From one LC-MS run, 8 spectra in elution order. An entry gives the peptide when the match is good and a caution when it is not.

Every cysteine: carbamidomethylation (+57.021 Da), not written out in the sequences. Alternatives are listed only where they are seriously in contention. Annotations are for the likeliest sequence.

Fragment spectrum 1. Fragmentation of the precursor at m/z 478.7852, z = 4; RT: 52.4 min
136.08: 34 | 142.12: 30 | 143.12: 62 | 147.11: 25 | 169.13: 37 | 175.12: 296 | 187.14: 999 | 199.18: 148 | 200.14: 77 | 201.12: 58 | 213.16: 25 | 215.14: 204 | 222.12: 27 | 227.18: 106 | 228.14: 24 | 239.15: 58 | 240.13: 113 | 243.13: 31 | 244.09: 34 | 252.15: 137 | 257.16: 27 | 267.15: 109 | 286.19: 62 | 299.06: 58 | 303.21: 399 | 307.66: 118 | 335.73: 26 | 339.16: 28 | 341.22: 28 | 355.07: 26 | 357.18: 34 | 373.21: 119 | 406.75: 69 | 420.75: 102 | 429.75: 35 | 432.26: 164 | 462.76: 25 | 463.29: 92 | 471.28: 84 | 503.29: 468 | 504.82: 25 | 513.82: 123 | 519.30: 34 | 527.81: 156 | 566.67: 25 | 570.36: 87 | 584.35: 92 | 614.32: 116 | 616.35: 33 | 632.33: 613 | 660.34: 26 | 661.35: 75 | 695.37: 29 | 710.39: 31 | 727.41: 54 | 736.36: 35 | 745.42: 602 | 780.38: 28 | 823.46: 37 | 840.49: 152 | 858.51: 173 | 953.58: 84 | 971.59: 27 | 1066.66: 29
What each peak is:
- y1, 175.12
- y2, 303.21
- y3, 432.26
- y4, 503.29
- y4++, 252.15
- y5, 632.33
- y6, 745.42
- y6++, 373.21
- y7, 858.51
- y7++, 429.75
- y8, 971.59
- y14+++, 566.67
- b2, 215.14
- b9++, 527.81
- b10++, 584.35
- y2-NH3, 286.19
- y5-H2O, 614.32
- y5-H2O++, 307.66
- y6-H2O, 727.41
- y7-H2O, 840.49
- y7-H2O++, 420.75
- y8-H2O, 953.58
- b6-NH3++, 341.22
- b8-NH3++, 462.76
- b9-NH3++, 519.30
- a2, 187.14
- int. LL-CO, 199.18
- int. NL-CO, 200.14
- int. LL, 227.18
- int. NL, 228.14
- int. LE, 243.13
- int. EN, 244.09
- int. KQ, 257.16
- int. ENL-H2O, 339.16
- int. ENL, 357.18
Top candidate: TLKQKVENLLLEAEKR, almost certain
Matched intensity: 80%
Source protein: Rho-associated protein kinase 2 (ROCK2, O75116)

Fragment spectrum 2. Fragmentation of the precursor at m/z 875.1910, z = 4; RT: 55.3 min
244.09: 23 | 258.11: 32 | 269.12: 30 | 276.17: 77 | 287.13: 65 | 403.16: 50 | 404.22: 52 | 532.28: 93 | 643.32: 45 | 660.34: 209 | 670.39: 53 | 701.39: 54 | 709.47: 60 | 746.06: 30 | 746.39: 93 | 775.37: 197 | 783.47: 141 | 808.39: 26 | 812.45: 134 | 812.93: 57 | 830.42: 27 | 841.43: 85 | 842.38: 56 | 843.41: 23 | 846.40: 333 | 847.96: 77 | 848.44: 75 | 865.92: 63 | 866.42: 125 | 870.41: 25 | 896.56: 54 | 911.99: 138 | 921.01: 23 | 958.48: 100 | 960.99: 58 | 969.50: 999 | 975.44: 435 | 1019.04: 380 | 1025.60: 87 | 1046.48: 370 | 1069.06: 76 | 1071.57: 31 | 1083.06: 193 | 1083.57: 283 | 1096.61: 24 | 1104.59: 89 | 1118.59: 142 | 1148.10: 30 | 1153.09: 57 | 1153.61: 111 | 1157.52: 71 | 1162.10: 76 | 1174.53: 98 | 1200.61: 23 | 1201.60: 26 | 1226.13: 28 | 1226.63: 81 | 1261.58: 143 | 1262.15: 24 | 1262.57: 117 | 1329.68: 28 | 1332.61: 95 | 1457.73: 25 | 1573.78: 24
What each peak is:
- y2, 276.17
- y3, 404.22
- y4, 532.28
- y5, 660.34
- y6, 775.37
- y7, 846.40
- y8, 975.44
- y9, 1046.48
- y10, 1174.53
- y11, 1261.58
- y12, 1332.61
- b6, 670.39
- b7, 783.47
- b8, 896.56
- b9, 1025.60
- b15++, 812.45
- b16++, 847.96
- b17++, 911.99
- b18++, 969.50
- b19++, 1019.04
- b20++, 1083.06
- b21++, 1118.59
- b21+++, 746.06
- b22++, 1162.10
- b23++, 1226.13
- b24+++, 841.43
- y5-NH3, 643.32
- y10-NH3, 1157.52
- b18-NH3++, 960.99
- b22-H2O++, 1153.09
- int. QD, 244.09
- int. EAG, 258.11
- int. QAS-H2O, 269.12
- int. QAS, 287.13
- b21+++ isotope, 746.39
- b20++ isotope, 1083.57
- b23++ isotope, 1226.63
Top candidate: IRSIEALLEAGQARDAQDVQASQAEADQQQTR as its M+1 isotope, highly likely
Matched intensity: 80%
Source protein: Ribosome-binding protein 1 (RRBP1, Q9P2E9)

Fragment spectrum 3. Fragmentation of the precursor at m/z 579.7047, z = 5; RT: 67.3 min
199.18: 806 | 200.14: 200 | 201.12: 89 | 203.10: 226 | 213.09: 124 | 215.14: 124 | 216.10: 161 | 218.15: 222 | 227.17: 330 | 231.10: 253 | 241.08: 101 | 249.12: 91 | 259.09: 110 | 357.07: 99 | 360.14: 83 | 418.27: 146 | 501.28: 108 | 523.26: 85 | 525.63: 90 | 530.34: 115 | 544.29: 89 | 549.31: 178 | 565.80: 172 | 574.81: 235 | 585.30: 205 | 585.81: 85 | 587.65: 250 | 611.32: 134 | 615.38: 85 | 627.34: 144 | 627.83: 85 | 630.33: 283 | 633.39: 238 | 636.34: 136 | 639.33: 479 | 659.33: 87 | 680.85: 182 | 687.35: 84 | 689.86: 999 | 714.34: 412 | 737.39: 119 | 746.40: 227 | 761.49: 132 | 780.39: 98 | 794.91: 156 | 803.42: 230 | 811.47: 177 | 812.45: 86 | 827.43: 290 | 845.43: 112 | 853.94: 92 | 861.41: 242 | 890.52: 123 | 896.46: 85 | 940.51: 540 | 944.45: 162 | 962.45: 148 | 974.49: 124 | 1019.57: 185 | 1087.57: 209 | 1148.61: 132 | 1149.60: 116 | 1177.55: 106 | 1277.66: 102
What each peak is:
- y2, 218.15
- y4, 418.27
- y6, 633.39
- y7, 761.49
- y8, 890.52
- y9, 1019.57
- y10, 1148.61
- y10++, 574.81
- y11, 1277.66
- y11++, 639.33
- y12++, 689.86
- y13++, 746.40
- y14++, 803.42
- y15++, 853.94
- b2, 227.17
- b5, 627.34
- b7, 811.47
- b8, 940.51
- b9, 1087.57
- b9++, 544.29
- y2-H2O, 200.14
- y2-NH3, 201.12
- y6-H2O, 615.38
- y9-H2O++, 501.28
- y10-H2O++, 565.80
- y11-H2O++, 630.33
- y12-H2O++, 680.85
- y13-H2O++, 737.39
- y14-NH3++, 794.91
- y15-NH3++, 845.43
- b10-H2O++, 585.81
- b11-H2O++, 636.34
- a2, 199.18
- int. TT, 203.10
- int. TE-H2O, 213.09
- int. LT, 215.14
- int. TN, 216.10
- int. TE, 231.10
- int. EE-H2O, 241.08
- int. FT, 249.12
- int. EE, 259.09
- int. TEE, 360.14
Top candidate: LLEDRIAEFTTNLTEEEEKSKSLAK, almost certain
Matched intensity: 73%
Source protein: Myosin-9 (MYH9, P35579)

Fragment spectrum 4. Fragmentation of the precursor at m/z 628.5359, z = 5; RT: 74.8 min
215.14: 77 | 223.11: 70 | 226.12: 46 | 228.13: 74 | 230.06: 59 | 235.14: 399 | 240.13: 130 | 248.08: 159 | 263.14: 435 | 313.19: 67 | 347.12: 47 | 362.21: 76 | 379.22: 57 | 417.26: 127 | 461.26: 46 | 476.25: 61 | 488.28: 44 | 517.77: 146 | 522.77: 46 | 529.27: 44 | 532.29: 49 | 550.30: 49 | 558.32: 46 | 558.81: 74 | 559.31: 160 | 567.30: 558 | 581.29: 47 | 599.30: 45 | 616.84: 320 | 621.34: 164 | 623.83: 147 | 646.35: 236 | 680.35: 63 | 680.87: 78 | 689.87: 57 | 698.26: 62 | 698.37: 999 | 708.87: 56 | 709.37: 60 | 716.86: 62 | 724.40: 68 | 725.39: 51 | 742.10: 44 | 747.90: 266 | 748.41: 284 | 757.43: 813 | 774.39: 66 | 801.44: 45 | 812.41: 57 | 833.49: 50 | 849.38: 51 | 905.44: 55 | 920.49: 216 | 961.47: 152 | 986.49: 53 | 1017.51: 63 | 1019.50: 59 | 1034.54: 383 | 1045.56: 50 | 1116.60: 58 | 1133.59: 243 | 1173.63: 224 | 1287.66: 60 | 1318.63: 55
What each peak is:
- y3, 417.26
- y4, 532.29
- y6, 757.43
- y6++, 379.22
- y7, 920.49
- y8, 1034.54
- y8++, 517.77
- y9, 1133.59
- y9++, 567.30
- y10++, 616.84
- y11++, 698.37
- y12++, 747.90
- b8, 833.49
- b10, 1045.56
- b11, 1116.60
- b11++, 558.81
- b12, 1173.63
- b13++, 680.35
- b14++, 708.87
- y8-NH3, 1017.51
- y11-NH3++, 689.87
- int. NL, 228.13
- int. VY-CO, 235.14
- int. VY, 263.14
- int. VVN, 313.19
- int. VYV, 362.21
- int. YVVN, 476.25
- b11++ isotope, 559.31
- b14++ isotope, 709.37
Top candidate: LVEGILHAPDAGWGNLVYVVNYPKDNKR as its M+1 isotope, highly likely
Matched intensity: 69%
Source protein: TAR DNA-binding protein 43 (TARDBP, Q13148)

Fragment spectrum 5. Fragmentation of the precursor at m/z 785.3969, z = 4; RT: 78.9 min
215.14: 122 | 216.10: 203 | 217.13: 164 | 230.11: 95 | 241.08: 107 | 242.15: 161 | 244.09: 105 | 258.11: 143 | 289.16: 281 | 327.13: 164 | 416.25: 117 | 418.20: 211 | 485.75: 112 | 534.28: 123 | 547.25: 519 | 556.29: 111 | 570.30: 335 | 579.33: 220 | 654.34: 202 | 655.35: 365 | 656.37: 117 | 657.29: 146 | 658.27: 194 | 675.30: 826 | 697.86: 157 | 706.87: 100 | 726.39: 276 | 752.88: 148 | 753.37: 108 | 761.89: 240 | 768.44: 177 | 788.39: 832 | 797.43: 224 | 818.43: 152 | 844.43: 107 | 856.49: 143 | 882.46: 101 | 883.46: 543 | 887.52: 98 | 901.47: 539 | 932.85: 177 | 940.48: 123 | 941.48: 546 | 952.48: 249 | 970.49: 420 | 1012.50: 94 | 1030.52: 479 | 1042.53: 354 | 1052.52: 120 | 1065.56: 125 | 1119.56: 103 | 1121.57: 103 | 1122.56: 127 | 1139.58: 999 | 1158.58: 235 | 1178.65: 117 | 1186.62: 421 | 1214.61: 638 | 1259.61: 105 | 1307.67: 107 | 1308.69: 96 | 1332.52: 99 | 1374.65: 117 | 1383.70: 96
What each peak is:
- y2, 289.16
- y3, 418.20
- y4, 547.25
- y5, 675.30
- y6, 788.39
- y7, 901.47
- y8, 1030.52
- y9, 1158.58
- y10, 1259.61
- y11, 1374.65
- b4, 416.25
- b10, 1065.56
- b11, 1178.65
- b12, 1307.67
- b12++, 654.34
- b13++, 697.86
- b14++, 761.89
- b15++, 818.43
- b16++, 882.46
- y5-H2O, 657.29
- y5-NH3, 658.27
- y7-H2O, 883.46
- y8-H2O, 1012.50
- b14-H2O++, 752.88
- b14-NH3++, 753.37
- int. LT, 215.14
- int. SQ, 216.10
- int. TQ, 230.11
- int. QL, 242.15
- int. QD, 244.09
- int. QE, 258.11
Top candidate: SSKLTKDFSALESQLQDTQELLQEENR as its M+1 isotope, highly likely
Matched intensity: 50%
Source protein: Myosin-9 (MYH9, P35579)

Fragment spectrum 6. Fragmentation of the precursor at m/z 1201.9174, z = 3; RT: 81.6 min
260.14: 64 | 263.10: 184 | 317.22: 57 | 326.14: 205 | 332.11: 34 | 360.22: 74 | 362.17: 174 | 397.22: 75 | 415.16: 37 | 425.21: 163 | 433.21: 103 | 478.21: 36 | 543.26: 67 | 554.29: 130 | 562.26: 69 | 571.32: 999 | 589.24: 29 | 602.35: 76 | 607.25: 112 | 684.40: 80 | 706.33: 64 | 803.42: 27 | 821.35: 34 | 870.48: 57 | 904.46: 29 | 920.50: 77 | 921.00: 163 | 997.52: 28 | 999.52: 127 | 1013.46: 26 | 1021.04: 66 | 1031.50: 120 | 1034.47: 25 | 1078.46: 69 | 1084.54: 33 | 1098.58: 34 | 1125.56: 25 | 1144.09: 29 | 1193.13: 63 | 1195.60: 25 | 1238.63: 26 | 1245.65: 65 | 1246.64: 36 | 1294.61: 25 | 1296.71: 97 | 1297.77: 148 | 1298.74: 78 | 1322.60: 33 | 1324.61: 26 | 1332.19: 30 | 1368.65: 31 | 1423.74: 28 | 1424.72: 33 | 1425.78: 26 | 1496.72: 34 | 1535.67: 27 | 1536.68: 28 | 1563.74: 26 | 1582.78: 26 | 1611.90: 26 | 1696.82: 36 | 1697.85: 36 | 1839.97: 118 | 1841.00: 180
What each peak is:
- y3, 360.22
- y5, 571.32
- y6, 684.40
- y7, 870.48
- y8, 999.52
- y9, 1098.58
- y10, 1245.65
- y13, 1582.78
- y14, 1696.82
- y5-NH3, 554.29
- y15-NH3++, 904.46
- int. PNN, 326.14
- int. WIP, 397.22
- int. PNNV, 425.21
Top candidate: (+42.01)-M(+15.99)SMKEVDEQMLAIQSKNSSYFVEWIPNNVK, about even; (+42.01)-MSMKEVDEQM(+15.99)LAIQSKNSSYFVEWIPNNVK, less likely; (+42.01)-MSM(+15.99)KEVDEQMLAIQSKNSSYFVEWIPNNVK, less likely
The fragments leave the site open.

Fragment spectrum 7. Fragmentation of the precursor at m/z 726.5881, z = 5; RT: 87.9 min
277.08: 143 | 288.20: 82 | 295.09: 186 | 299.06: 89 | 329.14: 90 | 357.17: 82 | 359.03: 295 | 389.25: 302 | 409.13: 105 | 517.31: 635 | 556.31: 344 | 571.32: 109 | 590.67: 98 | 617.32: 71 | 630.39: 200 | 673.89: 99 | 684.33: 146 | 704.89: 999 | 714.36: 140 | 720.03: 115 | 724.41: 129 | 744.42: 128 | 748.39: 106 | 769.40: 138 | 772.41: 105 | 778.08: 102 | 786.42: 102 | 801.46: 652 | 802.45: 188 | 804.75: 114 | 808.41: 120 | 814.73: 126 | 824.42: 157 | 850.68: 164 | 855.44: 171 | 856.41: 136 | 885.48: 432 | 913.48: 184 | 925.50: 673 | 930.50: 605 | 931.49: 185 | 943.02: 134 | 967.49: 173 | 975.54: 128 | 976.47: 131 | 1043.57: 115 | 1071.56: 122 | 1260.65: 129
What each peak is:
- y2, 288.20
- y3, 389.25
- y4, 517.31
- y5, 630.39
- y6, 744.42
- y7, 801.46
- y8, 930.50
- y9, 1043.57
- y8-NH3, 913.48
Top candidate: VLEESELARKEEMDKLLDKISELEGNLQTLR, highly likely
Matched intensity: 29%
Source protein: Neurabin-2 (PPP1R9B, Q96SB3)

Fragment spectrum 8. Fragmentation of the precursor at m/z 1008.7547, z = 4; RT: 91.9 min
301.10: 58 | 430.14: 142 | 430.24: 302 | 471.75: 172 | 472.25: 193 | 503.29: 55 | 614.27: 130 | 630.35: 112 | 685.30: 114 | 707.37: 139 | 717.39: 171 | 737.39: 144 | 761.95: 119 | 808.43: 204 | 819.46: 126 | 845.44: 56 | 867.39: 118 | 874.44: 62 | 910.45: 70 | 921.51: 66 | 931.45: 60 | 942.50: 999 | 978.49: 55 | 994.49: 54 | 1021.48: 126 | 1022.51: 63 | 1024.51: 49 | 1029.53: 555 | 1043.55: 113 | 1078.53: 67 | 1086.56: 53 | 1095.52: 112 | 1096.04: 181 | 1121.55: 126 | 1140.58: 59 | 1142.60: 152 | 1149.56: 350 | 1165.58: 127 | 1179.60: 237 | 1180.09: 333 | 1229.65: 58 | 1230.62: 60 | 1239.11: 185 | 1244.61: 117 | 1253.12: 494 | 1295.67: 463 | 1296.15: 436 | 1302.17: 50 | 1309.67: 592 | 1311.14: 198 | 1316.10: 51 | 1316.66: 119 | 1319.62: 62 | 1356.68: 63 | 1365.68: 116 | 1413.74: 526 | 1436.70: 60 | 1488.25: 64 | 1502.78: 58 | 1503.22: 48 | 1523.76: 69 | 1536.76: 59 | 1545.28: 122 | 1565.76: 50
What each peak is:
- y4, 430.24
- y6, 630.35
- y7, 717.39
- y8, 845.44
- y9, 942.50
- y9++, 471.75
- y10, 1029.53
- y11, 1142.60
- y12, 1229.65
- y13, 1316.66
- y14, 1413.74
- y14++, 707.37
- b20++, 1095.52
- b22++, 1179.60
- b23++, 1253.12
- b24++, 1309.67
- b29++, 1545.28
- b11-NH3, 1230.62
- b20-H2O++, 1086.56
- b23-NH3++, 1244.61
- b27-NH3++, 1436.70
- b29-NH3++, 1536.76
Top candidate: QSSSFRLLQEALEAEERGGTPAFLPSSLSPQSSLPASR as its M+1 isotope, highly likely
Matched intensity: 50%
Source protein: PDZ and LIM domain protein 2 (PDLIM2, Q96JY6)

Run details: Organism of origin: Homo sapiens. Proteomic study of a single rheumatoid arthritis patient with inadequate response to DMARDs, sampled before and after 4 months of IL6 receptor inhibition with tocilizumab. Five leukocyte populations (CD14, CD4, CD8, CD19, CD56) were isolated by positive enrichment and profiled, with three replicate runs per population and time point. Experimental condition: clinical group: rheumatoid arthritis; material: CD14+ monocytes; method: LC-MS/MS Q Exactive. Cleavage enzyme: trypsin. Fragmentation type: HCD.